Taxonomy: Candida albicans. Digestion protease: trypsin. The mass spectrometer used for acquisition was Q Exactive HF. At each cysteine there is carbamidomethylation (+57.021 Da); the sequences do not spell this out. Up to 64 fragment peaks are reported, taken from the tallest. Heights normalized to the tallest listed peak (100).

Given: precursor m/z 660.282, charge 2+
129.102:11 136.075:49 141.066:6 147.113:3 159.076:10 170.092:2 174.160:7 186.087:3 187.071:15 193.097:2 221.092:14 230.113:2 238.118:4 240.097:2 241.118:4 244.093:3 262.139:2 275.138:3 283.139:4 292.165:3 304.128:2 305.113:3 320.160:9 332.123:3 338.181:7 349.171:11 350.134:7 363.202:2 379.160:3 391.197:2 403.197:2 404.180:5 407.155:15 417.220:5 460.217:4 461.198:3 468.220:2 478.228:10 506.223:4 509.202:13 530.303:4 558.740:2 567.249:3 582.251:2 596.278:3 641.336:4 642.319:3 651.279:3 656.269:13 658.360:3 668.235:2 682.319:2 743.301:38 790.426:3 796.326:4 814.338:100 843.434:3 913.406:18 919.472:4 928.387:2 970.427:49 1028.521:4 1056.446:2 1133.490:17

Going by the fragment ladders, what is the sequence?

A precursor at m/z 660.282 with charge 2+ means a neutral mass of 1318.549 Da.

y series read C-terminus first; origin at water plus a proton (19.018):
y1 147.113: +128.095 = K
y2 262.139: +115.026 = D
y3 349.171: +87.032 = S
y4 509.202: +160.031 = C(+57.02)
y5 656.269: +147.067 = F
y6 743.301: +87.032 = S
y7 814.338: +71.037 = A
y8 913.406: +99.068 = V
y9 970.427: +57.021 = G
y10 1133.490: +163.063 = Y
Intact peptide (MH+) less the final y ion: 186.07 = a gap consistent with W, or A + D, or E + G

Reading from the N-terminal end, the b series starts at a proton (1.007):
b? 187.071: +186.064 = a gap consistent with W, or A + D, or E + G
b? 350.134: +163.063 = Y
b? 407.155: +57.021 = G
b? 506.223: +99.068 = V

Partial sequence: <186.064>YGVASFCSDK.

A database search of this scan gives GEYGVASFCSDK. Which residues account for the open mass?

GE weighs 186.064, for the gap of 186.064.
Whole peptide: calculated 1318.550 Da, measured 1318.549.

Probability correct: 0.99
Identified fragments: 814.338 -> y7 | 970.427 -> y9 | 136.075 -> imm Y | 743.301 -> y6 | 913.406 -> y8 | 1133.490 -> y10 | 187.071 -> b2 | 407.155 -> b4 | 221.092 -> internal YG | 656.269 -> y5 | 509.202 -> y4 | 129.102 -> y1-H2O | 349.171 -> y3 | 159.076 -> a2 | 478.228 -> a5 | 320.160 -> internal YGV | 350.134 -> b3 | 796.326 -> y7-H2O | 506.223 -> b5 | 567.249 -> y10++ | 332.123 -> b3-H2O | 147.113 -> y1 | 379.160 -> a4 | 651.279 -> parent-H2O++ | 262.139 -> y2 | 558.740 -> y10-NH3++ | 391.197 -> internal YGVA | 193.097 -> internal YG-CO